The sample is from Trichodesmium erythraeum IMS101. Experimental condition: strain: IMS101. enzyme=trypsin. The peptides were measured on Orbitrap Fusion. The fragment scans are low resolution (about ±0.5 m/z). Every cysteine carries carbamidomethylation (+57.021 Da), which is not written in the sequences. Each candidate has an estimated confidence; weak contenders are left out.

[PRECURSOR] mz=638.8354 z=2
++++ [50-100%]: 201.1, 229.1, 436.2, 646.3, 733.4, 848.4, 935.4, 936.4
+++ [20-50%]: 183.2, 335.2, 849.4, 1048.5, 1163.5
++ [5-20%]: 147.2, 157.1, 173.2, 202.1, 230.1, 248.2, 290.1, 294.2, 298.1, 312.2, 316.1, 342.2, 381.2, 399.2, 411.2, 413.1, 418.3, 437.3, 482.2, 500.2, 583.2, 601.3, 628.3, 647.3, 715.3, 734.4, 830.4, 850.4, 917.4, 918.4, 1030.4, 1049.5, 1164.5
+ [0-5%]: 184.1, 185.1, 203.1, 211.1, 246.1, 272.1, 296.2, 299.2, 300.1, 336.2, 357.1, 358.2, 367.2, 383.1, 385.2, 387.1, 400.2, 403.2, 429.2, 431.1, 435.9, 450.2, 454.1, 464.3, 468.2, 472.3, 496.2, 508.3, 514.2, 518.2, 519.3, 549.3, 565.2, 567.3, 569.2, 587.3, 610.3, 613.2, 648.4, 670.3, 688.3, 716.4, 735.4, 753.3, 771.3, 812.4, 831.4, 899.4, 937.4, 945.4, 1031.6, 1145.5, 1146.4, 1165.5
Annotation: 147.2 y1, 248.2 y2, 335.2 y3, 436.2 y4, 549.3 y5, 646.3 y6, 733.4 y7, 848.4 y8, 935.4 y9, 1048.5 y10, 1163.5 y11, 229.1 b2, 342.2 b3, 429.2 b4, 418.3 y4-H2O, 628.3 y6-H2O, 715.3 y7-H2O, 830.4 y8-H2O, 917.4 y9-H2O, 211.1 b2-H2O, 411.2 b4-H2O, 613.2 b6-H2O, 201.1 a2, 437.3 y4 isotope, 647.3 y6 isotope, 734.4 y7 isotope, 849.4 y8 isotope, 936.4 y9 isotope, 1049.5 y10 isotope, 1164.5 y11 isotope
Best candidate: LDLSDSPITSTK (99%)
Modifications: none
Molecular formula: C54H93N13O22
Share of listed intensity explained: 70%
Backbone bonds with an ion: 11 of 11
Protein: Ycf66-like protein (Tery_3901, Q10XT8)
Position in protein: 123-134
Protein's organism: Trichodesmium erythraeum
Neutral mass: 1275.656 Da
Stretches of unproven order: none